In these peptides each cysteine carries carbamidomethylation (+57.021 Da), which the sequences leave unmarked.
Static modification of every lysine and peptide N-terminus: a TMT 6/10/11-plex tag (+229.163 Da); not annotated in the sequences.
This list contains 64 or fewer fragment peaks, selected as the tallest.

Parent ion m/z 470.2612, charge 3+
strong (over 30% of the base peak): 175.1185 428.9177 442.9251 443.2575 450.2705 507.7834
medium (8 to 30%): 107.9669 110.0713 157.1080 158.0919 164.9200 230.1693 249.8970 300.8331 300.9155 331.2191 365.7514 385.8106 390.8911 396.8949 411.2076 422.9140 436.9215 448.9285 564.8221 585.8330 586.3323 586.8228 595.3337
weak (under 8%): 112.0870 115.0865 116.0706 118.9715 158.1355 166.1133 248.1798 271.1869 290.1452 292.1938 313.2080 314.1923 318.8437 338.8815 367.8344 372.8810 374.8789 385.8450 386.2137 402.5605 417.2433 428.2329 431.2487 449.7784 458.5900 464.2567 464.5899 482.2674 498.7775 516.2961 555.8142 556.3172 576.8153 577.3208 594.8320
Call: GGM[Oxidation]KDDRR - 90%
PTMs: oxidation on M3
Elemental formula: C51[13C]8H103N17[15N]2O18S
Precursor mass error: -2.9 ppm
Explained intensity: 29%
Backbone bonds with an ion: 3 of 7
Species: Mus musculus
Neutral mass: 1407.762 Da
Residues the ladder does not order: G1-D5
Interpreted peaks: 112.0870: immonium R-NH3, 157.1080: y1-H2O, 158.0919: y1-NH3, 166.1133: y2^2, 175.1185: y1, 230.1693: whole tag, 313.2080: y2-H2O, 314.1923: y2-NH3, 331.2191: y2, 428.2329: y3-H2O, 448.9285: prec-CH4SO^3, 464.2567: prec-H2O^3, 464.5899: prec-NH3^3, 482.2674: b5^2

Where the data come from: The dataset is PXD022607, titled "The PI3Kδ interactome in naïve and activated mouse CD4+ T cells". Sample source (organism): Mus musculus. Conditions of this sample: material: CD4+ T cell blasts; extract: streptavidin affinity purification; mixed: p110δ-AviTag vs control pull-down, unstimulated vs TCR-stimulated. The digest was prepared with trypsin. Instrument: Q Exactive Plus (fragmentation by HCD).